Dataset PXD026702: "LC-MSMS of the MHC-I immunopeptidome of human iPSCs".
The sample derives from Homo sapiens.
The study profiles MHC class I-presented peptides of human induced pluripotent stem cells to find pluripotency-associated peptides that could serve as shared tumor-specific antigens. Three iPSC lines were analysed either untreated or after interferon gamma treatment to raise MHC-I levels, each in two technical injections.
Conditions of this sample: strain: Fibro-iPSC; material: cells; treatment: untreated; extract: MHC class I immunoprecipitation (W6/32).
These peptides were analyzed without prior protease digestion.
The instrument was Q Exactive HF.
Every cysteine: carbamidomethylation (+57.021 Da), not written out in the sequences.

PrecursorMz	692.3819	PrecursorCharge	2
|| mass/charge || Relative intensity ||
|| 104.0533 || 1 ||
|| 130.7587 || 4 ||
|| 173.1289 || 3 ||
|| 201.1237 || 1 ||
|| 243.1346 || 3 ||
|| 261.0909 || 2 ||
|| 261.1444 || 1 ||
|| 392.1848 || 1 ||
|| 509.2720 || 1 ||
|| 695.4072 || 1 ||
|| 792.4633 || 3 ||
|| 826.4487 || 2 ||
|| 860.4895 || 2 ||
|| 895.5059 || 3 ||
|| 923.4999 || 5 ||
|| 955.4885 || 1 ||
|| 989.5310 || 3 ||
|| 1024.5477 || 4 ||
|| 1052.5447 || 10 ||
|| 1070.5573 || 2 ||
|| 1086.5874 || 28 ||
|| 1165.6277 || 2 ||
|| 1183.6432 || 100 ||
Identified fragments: y2 261.1444, y3 392.1848, y8 860.4895, y9 989.5310, y10 1086.5874, y11 1183.6432, b2 201.1237, y2-18 243.1346, y11-18 1165.6277, a2 173.1289, internal-ME 261.0909, internal-PPEGK 509.2720, imm M 104.0533
Best hit: SLPPEGKLGIMEL
Assignment confidence: 99%
Chemical formula: C62H106N14O19S; Theoretical neutral mass: 1382.7479 Da; Mass error: +0.9 ppm; Share of listed intensity explained: 80%; Bonds covered: 6 of 12; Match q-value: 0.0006; Source protein: Cytochrome c oxidase subunit 8A, mitochondrial (COX8A, P10176); Location: 28-40; Species: Homo sapiens; Stretches of unproven order: S1-L2, G6-I10, E12-L13